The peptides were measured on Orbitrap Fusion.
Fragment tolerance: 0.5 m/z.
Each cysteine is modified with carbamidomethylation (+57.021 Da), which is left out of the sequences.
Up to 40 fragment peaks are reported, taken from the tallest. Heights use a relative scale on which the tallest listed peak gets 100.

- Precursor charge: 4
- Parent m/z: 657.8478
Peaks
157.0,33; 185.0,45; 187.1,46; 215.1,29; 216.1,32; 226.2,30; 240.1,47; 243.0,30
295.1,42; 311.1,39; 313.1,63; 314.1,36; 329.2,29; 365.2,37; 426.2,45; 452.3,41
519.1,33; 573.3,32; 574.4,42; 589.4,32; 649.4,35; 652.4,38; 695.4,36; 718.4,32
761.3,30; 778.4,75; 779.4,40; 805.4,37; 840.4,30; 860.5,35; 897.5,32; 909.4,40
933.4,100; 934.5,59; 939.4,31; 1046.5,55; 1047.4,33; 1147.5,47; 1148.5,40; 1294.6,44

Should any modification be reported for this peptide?
Yes. Modification entry: a heavy SILAC label on K2 and a heavy SILAC label on K24.

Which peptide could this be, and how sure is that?
AK[+8.0142]LEAQEMPSQLFTLGASEHSPLK[+8.0142], confident, 98%

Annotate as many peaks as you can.
y5++ (295.1), y3+ (365.2), y4+ (452.3), y11++ or y16+++ (574.4), y5+ (589.4), b6+ (649.4), y6+ (718.4), b7-NH3+ (761.3), b7+ (778.4), b7+ 13C (779.4), y7+ (805.4), y16++ (860.5), b8+ (909.4), y9+ (933.4), y9+ 13C (934.5), y10+ (1046.5), y10+ 13C (1047.4), y11+ (1147.5), y11+ 13C (1148.5), y12+ (1294.6)

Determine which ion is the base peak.
The signal at m/z 933.4 corresponds to y9+, namely the last 9 residues (GASEHSPLK), charge 1+.

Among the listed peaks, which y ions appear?
y3, y4, y5, y6, y7, y9, y10, y11, y12 and y16.